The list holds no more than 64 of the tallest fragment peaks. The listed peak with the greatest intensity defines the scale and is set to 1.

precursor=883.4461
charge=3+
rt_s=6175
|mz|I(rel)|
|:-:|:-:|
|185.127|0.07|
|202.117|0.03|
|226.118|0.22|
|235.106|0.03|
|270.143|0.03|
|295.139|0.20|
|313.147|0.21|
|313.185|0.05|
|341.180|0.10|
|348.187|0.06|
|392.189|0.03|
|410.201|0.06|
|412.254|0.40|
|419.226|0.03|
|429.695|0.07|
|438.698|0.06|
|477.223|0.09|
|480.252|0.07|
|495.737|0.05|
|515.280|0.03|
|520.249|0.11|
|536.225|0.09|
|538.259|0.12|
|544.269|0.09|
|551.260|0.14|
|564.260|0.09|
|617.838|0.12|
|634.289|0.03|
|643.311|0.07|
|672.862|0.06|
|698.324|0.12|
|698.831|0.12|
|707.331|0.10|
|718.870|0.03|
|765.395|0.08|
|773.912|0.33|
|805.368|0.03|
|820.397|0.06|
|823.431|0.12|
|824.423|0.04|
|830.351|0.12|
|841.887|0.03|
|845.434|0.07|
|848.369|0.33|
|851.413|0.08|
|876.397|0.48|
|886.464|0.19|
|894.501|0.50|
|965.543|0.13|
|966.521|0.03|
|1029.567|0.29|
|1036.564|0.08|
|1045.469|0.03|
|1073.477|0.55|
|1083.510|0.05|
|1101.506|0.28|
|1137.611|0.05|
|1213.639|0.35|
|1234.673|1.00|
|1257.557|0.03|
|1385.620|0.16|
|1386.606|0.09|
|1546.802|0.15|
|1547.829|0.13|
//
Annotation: y4 (412.25); y7++ +AAA (313.19); y10 +PTA (894.50); y11 +A (965.54); y12 +A (1036.56); y13 +T (1137.61); y14 +P (1234.67); y14++ (617.84); y17 +PSQ (1546.80); y17++ (773.91); b23++ (1083.51); y15-H2O++ (672.86); y17-NH3++ (765.40); b4-H2O (477.22); b5-H2O (564.26); b8-H2O (805.37); b9-H2O (876.40); b9-H2O++ (438.70); internal QP (226.12); internal PTA (270.14); internal PSQ-H2O (295.14); internal PSQ (313.15); internal PTAA (341.18); internal PSQP (410.20)
Putative IDs:
1. M(ox)HPISPGSAPQ(-nh3)PSQPTAAPTAAAAPPAK - 25%
2. M(ox)HPISPGSAPQPSQ(-nh3)PTAAPTAAAAPPAK - 10%
Precursor neutral mass: 2647.316 Da

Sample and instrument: Sample conditions: organism: Synechococcus; treatment: cyanophage infection. The protease here was trypsin. The spectra come from Q Exactive, and fragmentation was by HCD.